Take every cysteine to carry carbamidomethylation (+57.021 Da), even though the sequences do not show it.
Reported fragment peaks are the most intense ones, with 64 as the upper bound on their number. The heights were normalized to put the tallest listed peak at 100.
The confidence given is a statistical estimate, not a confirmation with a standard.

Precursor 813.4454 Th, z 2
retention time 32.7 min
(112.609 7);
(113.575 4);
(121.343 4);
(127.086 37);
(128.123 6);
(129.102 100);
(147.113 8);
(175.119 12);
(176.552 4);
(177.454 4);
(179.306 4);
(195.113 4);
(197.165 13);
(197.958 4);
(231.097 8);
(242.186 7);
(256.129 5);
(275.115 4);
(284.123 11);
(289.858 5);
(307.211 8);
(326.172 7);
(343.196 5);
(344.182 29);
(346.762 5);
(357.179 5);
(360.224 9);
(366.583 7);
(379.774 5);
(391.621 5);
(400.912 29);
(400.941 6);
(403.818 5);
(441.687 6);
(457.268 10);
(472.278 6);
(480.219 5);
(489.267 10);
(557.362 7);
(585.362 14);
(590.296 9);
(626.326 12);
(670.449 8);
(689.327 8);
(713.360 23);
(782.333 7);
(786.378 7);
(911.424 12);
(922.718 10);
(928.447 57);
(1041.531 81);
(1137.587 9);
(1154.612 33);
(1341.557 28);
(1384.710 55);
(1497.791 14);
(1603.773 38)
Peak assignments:
147.11: y1
360.22: y3
489.27: y4
626.33: y5
713.36: y6
928.45: y8
1041.53: y9
1154.61: y10
1384.71: y12
1497.79: y13
242.19: b2
472.28: b4
585.36: b5
457.27: b8^2
129.10: y1-H2O
343.20: y3-NH3
911.42: y8-NH3
1137.59: y10-NH3
557.36: a5
231.10: int. TE
326.17: int. LTE-H2O
344.18: int. LTE
480.22: int. HENV
First choice: KLTEIINTSHENVK
Probability: 0.99
Calculated monoisotopic mass: 1624.8784 Da; Error: -1.3 ppm; Matched intensity: 62%; Cleavages seen: 10 of 13; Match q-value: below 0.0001; Protein's organism: Schistosoma mansoni; Observed mass: 1624.876 Da

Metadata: Taxonomy: Schistosoma mansoni. Digestion was done with trypsin. Instrument used: Q Exactive HF.